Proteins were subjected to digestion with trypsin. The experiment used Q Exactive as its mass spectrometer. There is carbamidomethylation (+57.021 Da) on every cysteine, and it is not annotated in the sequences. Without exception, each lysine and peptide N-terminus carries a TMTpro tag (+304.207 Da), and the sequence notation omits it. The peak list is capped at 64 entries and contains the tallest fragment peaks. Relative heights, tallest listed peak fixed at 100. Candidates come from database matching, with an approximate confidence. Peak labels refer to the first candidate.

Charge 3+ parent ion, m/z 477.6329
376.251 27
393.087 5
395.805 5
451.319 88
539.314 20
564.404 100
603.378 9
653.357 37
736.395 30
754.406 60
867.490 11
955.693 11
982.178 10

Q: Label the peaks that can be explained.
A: b1 376.251; y1 451.319; b2 539.314; y2 564.404; b3 653.357; b4-H2O 736.395; b4 754.406; b5 867.490

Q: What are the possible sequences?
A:
1. AYNTLIK (98%)

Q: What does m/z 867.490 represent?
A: Peak m/z 867.490 -> b5: the first 5 residues (AYNTL), charge 1+.

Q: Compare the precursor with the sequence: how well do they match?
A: The deviation from the calculated m/z of 477.6336 is -1.5 ppm.